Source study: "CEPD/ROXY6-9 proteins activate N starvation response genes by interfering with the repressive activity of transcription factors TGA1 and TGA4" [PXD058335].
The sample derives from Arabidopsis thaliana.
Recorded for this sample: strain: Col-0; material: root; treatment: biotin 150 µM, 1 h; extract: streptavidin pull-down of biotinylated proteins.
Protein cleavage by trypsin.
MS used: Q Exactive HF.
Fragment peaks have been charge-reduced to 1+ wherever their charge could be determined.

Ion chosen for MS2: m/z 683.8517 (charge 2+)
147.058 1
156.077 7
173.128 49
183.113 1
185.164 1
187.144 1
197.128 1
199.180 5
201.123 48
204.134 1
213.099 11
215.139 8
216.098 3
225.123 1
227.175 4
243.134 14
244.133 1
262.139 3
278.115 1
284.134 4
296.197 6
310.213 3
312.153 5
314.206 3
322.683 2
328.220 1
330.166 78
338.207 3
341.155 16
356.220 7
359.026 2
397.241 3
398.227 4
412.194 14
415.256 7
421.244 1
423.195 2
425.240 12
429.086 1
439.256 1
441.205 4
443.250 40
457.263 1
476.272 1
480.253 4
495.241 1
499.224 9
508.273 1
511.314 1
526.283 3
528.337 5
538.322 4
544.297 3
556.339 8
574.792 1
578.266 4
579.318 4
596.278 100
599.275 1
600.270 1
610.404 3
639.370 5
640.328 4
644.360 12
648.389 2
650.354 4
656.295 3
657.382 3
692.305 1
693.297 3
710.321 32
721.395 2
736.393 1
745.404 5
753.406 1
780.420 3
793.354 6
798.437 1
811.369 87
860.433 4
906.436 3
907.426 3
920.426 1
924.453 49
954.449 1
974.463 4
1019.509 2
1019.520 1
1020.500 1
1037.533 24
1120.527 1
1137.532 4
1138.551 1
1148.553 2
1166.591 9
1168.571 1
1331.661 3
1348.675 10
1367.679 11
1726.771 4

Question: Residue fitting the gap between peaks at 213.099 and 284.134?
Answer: gap=71.035; residue=alanine (A); residue mass=71.037

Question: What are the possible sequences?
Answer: SLELLTNPSAGAGH
Match probability: 99%

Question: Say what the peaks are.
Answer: 156.077 [y1] | 173.128 [a2] | 183.113 [b2-H2O] | 187.144 [internal LT-CO] | 197.128 [internal LT-H2O] | 199.180 [internal LL-CO] | 201.123 [b2] | 213.099 [y2] | 215.139 [internal LT] | 216.098 [internal TN] | 225.123 [internal LE-H2O] | 227.175 [internal LL] | 243.134 [internal LE] | 284.134 [y3] | 310.213 [internal LLT-H2O] | 312.153 [b3-H2O] | 328.220 [internal LLT] | 330.166 [b3] | 338.207 [internal LEL-H2O] | 341.155 [y4] | 356.220 [internal LEL] | 412.194 [y5] | 415.256 [a4] | 425.240 [b4-H2O] | 443.250 [b4] | 457.263 [internal ELLT] | 499.224 [y6] | 528.337 [a5] | 538.322 [b5-H2O] | 556.339 [b5] | 574.792 [y12-H2O++] | 578.266 [y7-H2O] | 596.278 [y7] | 639.370 [b6-H2O] | 657.382 [b6] | 692.305 [y8-H2O] | 693.297 [y8-NH3] | 710.321 [y8] | 793.354 [y9-H2O] | 811.369 [y9] | 906.436 [y10-H2O] | 907.426 [y10-NH3] | 924.453 [y10] | 1019.520 [y11-H2O] | 1037.533 [y11]

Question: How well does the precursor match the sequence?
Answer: The m/z calculates to 683.8517, so the error is 0.0 ppm.

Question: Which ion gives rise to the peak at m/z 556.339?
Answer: The m/z 556.339 peak is b5, meaning the first 5 residues (SLELL), charge 1+.

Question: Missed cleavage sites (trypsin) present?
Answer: Zero.

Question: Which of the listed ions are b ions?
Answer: b2, b3, b4, b5 and b6.